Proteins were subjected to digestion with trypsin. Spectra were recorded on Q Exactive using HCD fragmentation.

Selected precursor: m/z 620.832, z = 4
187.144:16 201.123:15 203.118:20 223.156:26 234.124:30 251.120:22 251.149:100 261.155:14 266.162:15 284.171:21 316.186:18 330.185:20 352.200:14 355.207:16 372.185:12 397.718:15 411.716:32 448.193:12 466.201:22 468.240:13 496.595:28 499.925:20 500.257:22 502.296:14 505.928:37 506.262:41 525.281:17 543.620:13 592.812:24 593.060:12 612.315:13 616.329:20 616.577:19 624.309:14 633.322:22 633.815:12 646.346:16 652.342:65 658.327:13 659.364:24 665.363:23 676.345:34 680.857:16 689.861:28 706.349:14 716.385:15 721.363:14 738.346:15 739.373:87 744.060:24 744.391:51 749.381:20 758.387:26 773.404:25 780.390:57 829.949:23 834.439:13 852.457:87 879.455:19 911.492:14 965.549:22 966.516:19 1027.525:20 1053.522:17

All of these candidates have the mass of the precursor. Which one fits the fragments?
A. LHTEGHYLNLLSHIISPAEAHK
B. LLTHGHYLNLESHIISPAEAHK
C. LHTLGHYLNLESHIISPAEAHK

Option C, LHTLGHYLNLESHIISPAEAHK.

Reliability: 99%
Fragment matches: y2 = 284.17, y3 = 355.21, y6 = 652.34, y7 = 739.37, y8 = 852.46, y9 = 965.55, y13^2 = 716.39, y14^2 = 773.40, y15^2 = 829.95, y16^2 = 911.49, y20^3 = 744.06, b2 = 251.15, b3 = 352.20, b6 = 659.36, b6^2 = 330.19, b7^2 = 411.72, b9^2 = 525.28, b11^2 = 646.35, b12^2 = 689.86, b13^2 = 758.39, b13^3 = 505.93, b14^3 = 543.62, y2-H2O = 266.16, y7-H2O = 721.36, y8-H2O = 834.44, b12-H2O^2 = 680.86, b13-H2O^2 = 749.38, a2 = 223.16, p-H2O^4 = 616.33, p-NH3^4 = 616.58, int IS = 201.12, b13^3 isotope = 506.26, y20^3 isotope = 744.39